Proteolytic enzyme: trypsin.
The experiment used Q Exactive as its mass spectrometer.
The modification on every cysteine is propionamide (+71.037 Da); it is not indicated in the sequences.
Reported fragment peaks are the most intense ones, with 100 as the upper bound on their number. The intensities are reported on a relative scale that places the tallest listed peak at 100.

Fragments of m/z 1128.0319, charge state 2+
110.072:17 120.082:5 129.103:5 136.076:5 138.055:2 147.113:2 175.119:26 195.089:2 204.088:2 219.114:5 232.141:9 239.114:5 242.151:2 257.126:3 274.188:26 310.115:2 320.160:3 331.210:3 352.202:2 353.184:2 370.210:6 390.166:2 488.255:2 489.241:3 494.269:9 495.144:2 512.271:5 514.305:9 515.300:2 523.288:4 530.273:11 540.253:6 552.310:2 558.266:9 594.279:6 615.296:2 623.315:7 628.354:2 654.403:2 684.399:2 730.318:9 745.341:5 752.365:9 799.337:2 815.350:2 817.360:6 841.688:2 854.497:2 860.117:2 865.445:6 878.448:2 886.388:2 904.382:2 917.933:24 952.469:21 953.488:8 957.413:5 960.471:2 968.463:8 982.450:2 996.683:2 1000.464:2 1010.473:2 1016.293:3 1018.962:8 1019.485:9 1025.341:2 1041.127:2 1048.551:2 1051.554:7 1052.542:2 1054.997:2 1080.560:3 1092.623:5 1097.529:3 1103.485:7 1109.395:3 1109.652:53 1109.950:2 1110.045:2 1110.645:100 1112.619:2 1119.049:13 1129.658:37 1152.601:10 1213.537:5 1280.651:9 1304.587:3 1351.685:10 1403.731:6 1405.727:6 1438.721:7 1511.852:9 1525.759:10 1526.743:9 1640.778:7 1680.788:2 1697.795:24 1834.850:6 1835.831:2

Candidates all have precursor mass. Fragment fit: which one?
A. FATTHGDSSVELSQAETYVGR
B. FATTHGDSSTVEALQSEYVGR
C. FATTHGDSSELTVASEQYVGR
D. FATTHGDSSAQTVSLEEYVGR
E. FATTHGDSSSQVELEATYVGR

Pick D, FATTHGDSSAQTVSLEEYVGR.

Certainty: 99%
Fragment ions: 175.12 is y1 +R | 232.14 is y2 +G | 331.21 is y3 +V | 494.27 is y4 +Y | 623.32 is y5 +E | 752.37 is y6 +E | 865.45 is y7 +L | 952.47 is y8 +S | 1051.55 is y9 +V | 1152.60 is y10 +T | 1280.65 is y11 +Q | 1351.69 is y12 +A | 1438.72 is y13 +S | 1525.76 is y14 +S | 1640.78 is y15 +D | 1697.80 is y16 +G | 1834.85 is y17 +H | 917.93 is y17^2+ | 968.46 is y18^2+ +T | 1018.96 is y19^2+ +T | 219.11 is b2 +FA | 320.16 is b3 +T | 558.27 is b5 +TH | 615.30 is b6 +G | 730.32 is b7 +D | 817.36 is b8 +S | 904.38 is b9 +S | 1103.49 is b11 +AQ | 1680.79 is y16-NH3 | 1010.47 is y19-NH3^2+ | 540.25 is b5-H2O | 799.34 is b8-H2O | 957.41 is b10-H2O | 530.27 is a5 | 1119.05 is precursor-H2O^2+ | 195.09 is HG internal | 239.11 is TH internal | 310.12 is HGD internal | 110.07 is immonium H | 120.08 is immonium F | 136.08 is immonium Y